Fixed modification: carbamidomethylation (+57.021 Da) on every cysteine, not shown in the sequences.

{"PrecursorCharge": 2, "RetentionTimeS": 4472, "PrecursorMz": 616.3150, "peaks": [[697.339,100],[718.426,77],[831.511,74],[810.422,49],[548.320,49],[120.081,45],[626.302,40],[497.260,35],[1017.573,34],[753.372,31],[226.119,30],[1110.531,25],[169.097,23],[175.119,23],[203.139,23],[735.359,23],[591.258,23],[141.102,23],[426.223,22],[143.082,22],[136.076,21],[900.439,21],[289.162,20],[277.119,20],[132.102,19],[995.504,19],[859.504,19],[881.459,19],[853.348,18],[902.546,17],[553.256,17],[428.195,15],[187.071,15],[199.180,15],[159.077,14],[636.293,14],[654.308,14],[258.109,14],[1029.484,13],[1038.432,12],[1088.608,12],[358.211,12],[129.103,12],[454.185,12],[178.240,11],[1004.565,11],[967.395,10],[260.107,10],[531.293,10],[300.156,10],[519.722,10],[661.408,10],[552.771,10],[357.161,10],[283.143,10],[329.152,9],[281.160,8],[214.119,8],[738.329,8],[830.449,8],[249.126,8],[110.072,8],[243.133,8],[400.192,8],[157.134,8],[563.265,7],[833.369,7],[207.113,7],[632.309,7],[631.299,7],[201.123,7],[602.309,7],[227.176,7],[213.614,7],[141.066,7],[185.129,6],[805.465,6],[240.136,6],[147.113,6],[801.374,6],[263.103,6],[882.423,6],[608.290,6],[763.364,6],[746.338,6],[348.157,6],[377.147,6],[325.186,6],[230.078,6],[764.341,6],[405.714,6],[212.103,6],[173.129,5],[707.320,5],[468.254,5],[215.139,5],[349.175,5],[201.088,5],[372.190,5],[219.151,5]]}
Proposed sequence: MGHQVTVFEAL, good, 90%
Theoretical neutral mass: 1230.6067 Da | Precursor error: +7.1 ppm | Explained intensity: 16% | Bonds covered: 7 of 10 | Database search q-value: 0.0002 | Observed mass: 1230.615 Da | Residues the ladder does not order: M1-Q4
Explained peaks:
132.102: y1
203.139: y2
454.185: b4
553.256: b5
654.308: b6
753.372: b7
900.439: b8
1029.484: b9
185.129: y2-H2O
636.293: b6-H2O
735.359: b7-H2O
882.423: b8-H2O
110.072: immonium H
120.081: immonium F

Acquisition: Sample from Moorella thermoacetica ATCC 39073. Sample details: strain: ATCC 39073. The digesting enzyme was trypsin. The instrument in this experiment was Orbitrap Fusion Lumos; ions were fragmented by HCD.